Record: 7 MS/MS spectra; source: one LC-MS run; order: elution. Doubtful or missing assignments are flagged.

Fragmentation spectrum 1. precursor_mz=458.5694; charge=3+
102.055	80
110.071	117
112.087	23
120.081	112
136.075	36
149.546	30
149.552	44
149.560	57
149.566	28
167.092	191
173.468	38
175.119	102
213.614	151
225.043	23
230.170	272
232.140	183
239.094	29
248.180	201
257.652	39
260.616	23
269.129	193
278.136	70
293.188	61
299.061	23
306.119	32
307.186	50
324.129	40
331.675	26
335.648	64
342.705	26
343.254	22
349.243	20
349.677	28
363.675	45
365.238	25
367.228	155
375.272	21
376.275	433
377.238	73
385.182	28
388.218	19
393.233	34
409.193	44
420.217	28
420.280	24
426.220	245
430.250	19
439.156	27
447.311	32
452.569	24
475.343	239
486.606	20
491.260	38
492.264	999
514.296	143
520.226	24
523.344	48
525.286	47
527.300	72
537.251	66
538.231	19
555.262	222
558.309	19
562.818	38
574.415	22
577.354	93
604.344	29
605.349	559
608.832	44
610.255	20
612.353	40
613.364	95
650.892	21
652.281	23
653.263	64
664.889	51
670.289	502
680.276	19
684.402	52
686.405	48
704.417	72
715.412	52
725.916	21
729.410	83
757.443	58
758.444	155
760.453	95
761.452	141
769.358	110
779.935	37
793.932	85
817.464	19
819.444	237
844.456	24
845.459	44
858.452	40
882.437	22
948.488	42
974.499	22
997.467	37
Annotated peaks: imm E at 102.055, imm H at 110.071, imm R-NH3 at 112.087, imm F at 120.081, y1 at 175.119, y3++ at 213.614, tag ion at 230.170, y2 at 232.140, y4-H2O++ at 269.129, y4++ at 278.136, int(EH(cam)-H2O) at 306.119, int(EH(cam)) at 324.129, y5++ at 335.648, a1 at 349.243, b1 at 377.238, y6++ at 385.182, y3-NH3 at 409.193, y3 at 426.220, int(DEH(cam)) at 439.156, precursor-H2O+++ at 452.569, b2 at 492.264, y4-H2O at 537.251, y4-NH3 at 538.231, y4 at 555.262, a3 at 577.354, b3 at 605.349, y5-H2O at 652.281, y5-NH3 at 653.263, y5 at 670.289, b4-H2O at 686.405, b4 at 704.417, y6 at 769.358, b5 at 819.444, y7 at 882.437, b6 at 948.488, y8 at 997.467
Sequence: (tmt)-FDLVDEH(cam)GR, fairly high

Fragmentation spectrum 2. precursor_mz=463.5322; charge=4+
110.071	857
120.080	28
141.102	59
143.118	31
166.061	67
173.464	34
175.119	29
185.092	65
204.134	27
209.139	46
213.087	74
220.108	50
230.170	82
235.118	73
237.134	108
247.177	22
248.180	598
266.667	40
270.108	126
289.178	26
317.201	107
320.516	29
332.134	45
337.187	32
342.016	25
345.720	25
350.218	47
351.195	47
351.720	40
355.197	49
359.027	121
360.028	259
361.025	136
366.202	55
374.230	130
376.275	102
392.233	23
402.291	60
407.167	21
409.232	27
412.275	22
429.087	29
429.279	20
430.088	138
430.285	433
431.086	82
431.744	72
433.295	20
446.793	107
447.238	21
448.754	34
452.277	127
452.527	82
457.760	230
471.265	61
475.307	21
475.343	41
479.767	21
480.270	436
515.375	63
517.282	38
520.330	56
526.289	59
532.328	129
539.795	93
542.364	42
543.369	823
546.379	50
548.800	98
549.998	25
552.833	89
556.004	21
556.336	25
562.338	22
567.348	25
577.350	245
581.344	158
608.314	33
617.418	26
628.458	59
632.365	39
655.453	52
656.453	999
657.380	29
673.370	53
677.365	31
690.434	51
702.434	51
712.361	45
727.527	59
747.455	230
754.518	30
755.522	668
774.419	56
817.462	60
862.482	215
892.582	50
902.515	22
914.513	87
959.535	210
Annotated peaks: none made
Sequence: unknown

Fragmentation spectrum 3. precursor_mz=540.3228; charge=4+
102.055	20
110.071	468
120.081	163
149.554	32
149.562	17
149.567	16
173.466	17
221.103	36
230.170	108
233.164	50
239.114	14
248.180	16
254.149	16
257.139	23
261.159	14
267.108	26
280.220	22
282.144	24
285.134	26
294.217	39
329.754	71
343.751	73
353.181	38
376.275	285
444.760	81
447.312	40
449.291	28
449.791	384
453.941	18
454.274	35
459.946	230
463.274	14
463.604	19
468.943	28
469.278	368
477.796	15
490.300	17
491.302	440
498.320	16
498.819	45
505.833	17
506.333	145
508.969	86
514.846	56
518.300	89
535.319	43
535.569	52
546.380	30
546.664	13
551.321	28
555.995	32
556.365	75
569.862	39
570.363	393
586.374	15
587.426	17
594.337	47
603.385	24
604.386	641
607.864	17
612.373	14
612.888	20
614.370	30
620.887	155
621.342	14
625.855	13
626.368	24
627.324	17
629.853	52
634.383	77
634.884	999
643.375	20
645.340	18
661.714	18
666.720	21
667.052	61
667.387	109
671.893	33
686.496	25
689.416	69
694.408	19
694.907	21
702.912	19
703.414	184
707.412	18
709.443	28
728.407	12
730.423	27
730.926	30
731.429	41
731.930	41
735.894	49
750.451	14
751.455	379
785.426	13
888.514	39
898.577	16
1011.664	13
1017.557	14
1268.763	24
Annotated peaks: imm E at 102.055, imm H at 110.071, imm F at 120.081, tag ion at 230.170, int(FL-CO) at 233.164, int(EH-CO) at 239.114, int(HF-CO) at 257.139, int(FL) at 261.159, int(EH) at 267.108, int(HF) at 285.134, b1++ at 294.217, b2++ at 343.751, y1 at 376.275, y5++ at 444.760, b4++ at 449.791, b8+++ at 469.278, y2 at 491.302, b5++ at 506.333, b9+++ at 518.300, precursor-H2O++++ at 535.319, precursor-NH3++++ at 535.569, b10+++ at 555.995, b6++ at 570.363, y3-H2O at 586.374, b1 at 587.426, b11+++ at 594.337, y3 at 604.386, y8-NH3++ at 621.342, b7-NH3++ at 626.368, y8++ at 629.853, b7++ at 634.884, b2 at 686.496, b8-H2O++ at 694.408, b8-H2O++ isotope at 694.907, b8++ at 703.414, y10++ at 735.894, y4 at 751.455, y11++ at 785.426, y5 at 888.514, b4 at 898.577, b5 at 1011.664, y6 at 1017.557, b7 at 1268.763
Sequence: (tmt)-K(tmt)VPDLQEHFLDK(tmt) as its M+2 isotope, high

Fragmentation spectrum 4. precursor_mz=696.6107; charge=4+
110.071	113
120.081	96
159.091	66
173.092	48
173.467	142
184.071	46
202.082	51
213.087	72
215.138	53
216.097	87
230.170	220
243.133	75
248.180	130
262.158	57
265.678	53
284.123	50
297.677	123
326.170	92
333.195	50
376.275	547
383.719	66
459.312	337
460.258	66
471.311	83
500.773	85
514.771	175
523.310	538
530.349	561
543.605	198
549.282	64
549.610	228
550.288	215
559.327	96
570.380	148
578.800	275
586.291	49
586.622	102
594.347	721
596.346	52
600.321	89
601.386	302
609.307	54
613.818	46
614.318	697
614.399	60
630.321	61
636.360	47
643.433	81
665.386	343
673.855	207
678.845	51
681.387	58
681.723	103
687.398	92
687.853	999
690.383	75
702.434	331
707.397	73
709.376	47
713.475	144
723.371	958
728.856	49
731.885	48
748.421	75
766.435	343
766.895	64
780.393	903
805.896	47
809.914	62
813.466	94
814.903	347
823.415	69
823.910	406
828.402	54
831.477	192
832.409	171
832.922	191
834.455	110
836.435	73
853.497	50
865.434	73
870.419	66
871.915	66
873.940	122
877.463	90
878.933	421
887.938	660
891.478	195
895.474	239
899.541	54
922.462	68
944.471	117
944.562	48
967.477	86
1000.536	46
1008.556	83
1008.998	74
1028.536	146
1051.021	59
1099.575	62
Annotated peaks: imm H at 110.071, imm F at 120.081, int(TA) at 173.092, int(NS-H2O) at 184.071, int(NS) at 202.082, int(LE-CO) at 215.138, int(SQ) at 216.097, tag ion at 230.170, int(LE) at 243.133, y2++ at 262.158, y3-CH4SO++ at 265.678, y3++ at 297.677, y4++ at 333.195, y1 at 376.275, y5++ at 383.719, y2-CH4SO at 459.312, b2 at 460.258, b7++ at 514.771, y2 at 523.310, y3-CH4SO at 530.349, b8++ at 550.288, b3 at 559.327, b9++ at 578.800, y3 at 594.347, y4-CH4SO at 601.386, b10++ at 614.318, y4 at 665.386, b11-H2O++ at 678.845, b11++ at 687.853, y5-CH4SO at 702.434, b12++ at 723.371, y5-H2O at 748.421, y5 at 766.435, b13++ at 780.393, b14-H2O++ at 814.903, b14++ at 823.910, y6-CH4SO at 831.477, b5 at 834.455, y6-H2O at 877.463, b15-H2O++ at 878.933, b15++ at 887.938, b6 at 891.478, y6 at 895.474, b16++ at 944.471, y7-CH4SO at 944.562, a7 at 1000.536, y7 at 1008.556, b17++ at 1008.998, b7 at 1028.536, b8 at 1099.575
Sequence: (tmt)-TEVQFGHAGAFANSQLETAAM(ox)K(tmt) as its M+1 isotope, high

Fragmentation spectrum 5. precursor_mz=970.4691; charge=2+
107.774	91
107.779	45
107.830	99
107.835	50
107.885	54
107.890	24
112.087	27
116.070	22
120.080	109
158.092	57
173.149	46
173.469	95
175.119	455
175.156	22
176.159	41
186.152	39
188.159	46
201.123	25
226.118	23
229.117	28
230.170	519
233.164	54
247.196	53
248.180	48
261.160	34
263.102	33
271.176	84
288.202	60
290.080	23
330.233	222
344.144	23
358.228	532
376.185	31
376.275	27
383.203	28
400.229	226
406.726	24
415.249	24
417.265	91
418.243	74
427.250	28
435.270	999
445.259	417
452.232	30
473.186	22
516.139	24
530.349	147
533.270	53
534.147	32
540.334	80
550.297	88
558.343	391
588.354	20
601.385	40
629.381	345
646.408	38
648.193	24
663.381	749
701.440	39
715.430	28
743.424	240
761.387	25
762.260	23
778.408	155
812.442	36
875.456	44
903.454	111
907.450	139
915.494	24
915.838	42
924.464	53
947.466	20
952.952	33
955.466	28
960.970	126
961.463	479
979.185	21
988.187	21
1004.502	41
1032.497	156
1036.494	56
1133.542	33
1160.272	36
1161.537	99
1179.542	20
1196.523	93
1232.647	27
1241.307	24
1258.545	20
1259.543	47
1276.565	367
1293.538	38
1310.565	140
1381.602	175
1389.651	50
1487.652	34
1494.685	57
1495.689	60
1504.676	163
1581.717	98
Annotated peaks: imm R-NH3 at 112.087, imm F at 120.080, y1-NH3 at 158.092, y1 at 175.119, int(SL) at 201.123, int(DL) at 229.117, tag ion at 230.170, int(FL-CO) at 233.164, int(FL) at 261.160, int(DF) at 263.102, y2-NH3 at 271.176, y2 at 288.202, int(C(cam)E) at 290.080, a1 at 330.233, int(DLD) at 344.144, b1 at 358.228, int(LDF) at 376.185, a2 at 417.265, y3-NH3 at 418.243, b2-H2O at 427.250, y3 at 435.270, b2 at 445.259, int(EDLD) at 473.186, a3 at 530.349, y4-NH3 at 533.270, int(C(cam)EED) at 534.147, b3-H2O at 540.334, y4 at 550.297, b3 at 558.343, a4 at 601.385, b4 at 629.381, y5 at 663.381, a5 at 715.430, b5 at 743.424, y6-NH3 at 761.387, y6 at 778.408, a6 at 875.456, b6 at 903.454, y7 at 907.450, precursor-H2O++ at 960.970, precursor-NH3++ at 961.463, a7 at 1004.502, b7 at 1032.497, y8 at 1036.494, a8 at 1133.542, b8 at 1161.537, y9 at 1196.523, b9-H2O at 1258.545, b9-NH3 at 1259.543, b9 at 1276.565, y10-NH3 at 1293.538, y10 at 1310.565, y11 at 1381.602, b10 at 1389.651, b11-NH3 at 1487.652, y12 at 1494.685, y12 isotope at 1495.689, b11 at 1504.676, y13 at 1581.717
Sequence: (tmt)-QSLANC(cam)EEDLDFLR as its M+1 isotope, fairly high

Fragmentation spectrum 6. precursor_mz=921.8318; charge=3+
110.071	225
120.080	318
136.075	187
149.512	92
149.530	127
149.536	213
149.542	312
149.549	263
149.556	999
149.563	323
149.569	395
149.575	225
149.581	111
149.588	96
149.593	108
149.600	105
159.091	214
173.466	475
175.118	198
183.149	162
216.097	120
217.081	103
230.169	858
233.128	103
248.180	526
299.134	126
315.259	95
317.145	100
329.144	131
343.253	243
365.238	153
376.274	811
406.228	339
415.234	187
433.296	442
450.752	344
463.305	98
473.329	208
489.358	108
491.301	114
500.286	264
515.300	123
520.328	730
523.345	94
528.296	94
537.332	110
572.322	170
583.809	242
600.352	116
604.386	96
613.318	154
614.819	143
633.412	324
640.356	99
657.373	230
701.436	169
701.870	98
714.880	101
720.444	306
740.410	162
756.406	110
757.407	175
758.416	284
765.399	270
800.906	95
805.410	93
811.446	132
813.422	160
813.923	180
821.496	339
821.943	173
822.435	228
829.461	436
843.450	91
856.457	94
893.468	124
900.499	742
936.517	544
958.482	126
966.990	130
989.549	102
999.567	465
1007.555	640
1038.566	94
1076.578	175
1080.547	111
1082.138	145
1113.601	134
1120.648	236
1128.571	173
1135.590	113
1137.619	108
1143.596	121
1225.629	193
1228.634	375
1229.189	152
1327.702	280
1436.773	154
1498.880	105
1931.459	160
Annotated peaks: tag ion at 230.169, int(TNT-H2O) at 299.134, int(TNT) at 317.145, int(VND) at 329.144, y1 at 376.274, y2 at 433.296, b3 at 515.300, y3 at 520.328, y4 at 633.412, b5 at 657.373, y5 at 720.444, b6-H2O at 740.410, b6 at 758.416, b7-H2O at 811.446, y6 at 821.496, b7 at 829.461, b8 at 900.499, y7 at 936.517, y8-H2O at 989.549, b9 at 999.567, y8 at 1007.555, b10 at 1113.601, y9 at 1120.648, b11 at 1228.634, b12 at 1327.702, y12 at 1436.773
Sequence: (tmt)-VADAATAAVNDVTNTLAN(deam)TSISGK(tmt), high

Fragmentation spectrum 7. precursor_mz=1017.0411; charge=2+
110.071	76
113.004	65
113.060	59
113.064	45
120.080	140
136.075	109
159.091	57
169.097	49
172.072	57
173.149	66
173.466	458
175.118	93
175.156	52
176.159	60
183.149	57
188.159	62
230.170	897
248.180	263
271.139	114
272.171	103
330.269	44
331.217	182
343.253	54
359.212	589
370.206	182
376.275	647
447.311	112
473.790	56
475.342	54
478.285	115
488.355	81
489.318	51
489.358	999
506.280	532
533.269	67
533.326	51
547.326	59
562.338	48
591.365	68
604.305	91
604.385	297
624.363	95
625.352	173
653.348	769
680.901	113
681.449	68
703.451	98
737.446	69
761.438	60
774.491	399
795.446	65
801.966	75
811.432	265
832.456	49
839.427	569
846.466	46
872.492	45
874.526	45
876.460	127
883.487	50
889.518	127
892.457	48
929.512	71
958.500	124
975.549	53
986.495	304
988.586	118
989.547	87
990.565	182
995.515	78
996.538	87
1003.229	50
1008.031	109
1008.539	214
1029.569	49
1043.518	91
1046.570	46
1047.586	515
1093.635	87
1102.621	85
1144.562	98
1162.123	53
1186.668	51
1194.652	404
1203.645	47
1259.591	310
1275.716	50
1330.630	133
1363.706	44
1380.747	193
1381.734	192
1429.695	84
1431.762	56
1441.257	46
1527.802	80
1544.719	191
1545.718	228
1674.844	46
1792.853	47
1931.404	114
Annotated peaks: imm F at 120.080, imm W at 159.091, tag ion at 230.170, a1 at 331.217, b1 at 359.212, y1 at 376.275, a2 at 478.285, y2 at 489.358, b2 at 506.280, y3 at 604.385, a3 at 625.352, b3 at 653.348, y4 at 703.451, y5 at 774.491, a4 at 811.432, b4 at 839.427, y6-NH3 at 872.492, y6 at 889.518, a5 at 958.500, b5 at 986.495, y7 at 990.565, precursor-H2O++ at 1008.031, precursor-H2O++ isotope at 1008.539, y8-H2O at 1029.569, b6 at 1043.518, y8 at 1047.586, b7 at 1144.562, y9 at 1194.652, b8 at 1259.591, b9 at 1330.630, y10-NH3 at 1363.706, b10 at 1429.695, y11 at 1527.802, b11 at 1544.719, b11 isotope at 1545.718
Sequence: (tmt)-Q(deam)FFWFGTDAVDLK(tmt), high

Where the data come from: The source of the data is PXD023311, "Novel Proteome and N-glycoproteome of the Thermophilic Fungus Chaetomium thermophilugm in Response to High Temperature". The sample material stems from Thermochaetoides thermophila. Sample conditions: strain: CGMCC 3.17990; material: mycelium; medium: CCM medium; time: 3 days growth; temperature: 30, 50 and 55 °C mixed in one TMT set; fraction: 5. Peptides were generated by digestion with trypsin. MS2 spectra: HCD, acquired on Q Exactive Plus.